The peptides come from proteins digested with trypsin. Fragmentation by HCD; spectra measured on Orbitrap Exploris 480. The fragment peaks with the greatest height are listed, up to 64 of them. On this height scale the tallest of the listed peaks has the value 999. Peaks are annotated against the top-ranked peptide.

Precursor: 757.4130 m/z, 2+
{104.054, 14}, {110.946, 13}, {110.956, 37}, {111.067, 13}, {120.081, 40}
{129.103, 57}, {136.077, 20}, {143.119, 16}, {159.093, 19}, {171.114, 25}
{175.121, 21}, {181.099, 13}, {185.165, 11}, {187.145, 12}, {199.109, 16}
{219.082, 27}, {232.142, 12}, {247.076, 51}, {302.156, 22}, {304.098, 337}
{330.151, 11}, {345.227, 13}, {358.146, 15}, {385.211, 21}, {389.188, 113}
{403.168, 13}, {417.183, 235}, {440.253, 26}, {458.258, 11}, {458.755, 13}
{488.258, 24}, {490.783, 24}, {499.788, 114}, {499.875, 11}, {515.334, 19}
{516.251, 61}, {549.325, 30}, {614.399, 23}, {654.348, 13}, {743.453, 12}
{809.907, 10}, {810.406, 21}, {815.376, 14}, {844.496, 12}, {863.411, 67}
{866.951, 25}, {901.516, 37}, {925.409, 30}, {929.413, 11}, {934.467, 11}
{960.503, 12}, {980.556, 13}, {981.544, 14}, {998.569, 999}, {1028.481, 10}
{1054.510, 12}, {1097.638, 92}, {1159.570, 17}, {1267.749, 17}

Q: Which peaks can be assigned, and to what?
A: 175.12 -> y1, 232.14 -> y2, 345.23 -> y3, 515.33 -> y5, 614.40 -> y6, 844.50 -> y8, 901.52 -> y9, 998.57 -> y10, 499.79 -> y10 2+, 1097.64 -> y11, 549.33 -> y11 2+, 1267.75 -> y13, 247.08 -> b2, 304.10 -> b3, 417.18 -> b4, 516.25 -> b5, 980.56 -> y10-H2O, 981.54 -> y10-NH3, 490.78 -> y10-H2O 2+, 219.08 -> a2, 389.19 -> a4, 488.26 -> a5, 143.12 -> internal GL-CO, 171.11 -> internal GL, 302.16 -> internal MGL, 104.05 -> imm. M

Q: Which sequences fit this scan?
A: DMGLVPGTEVAVIGR
Reliability: 99%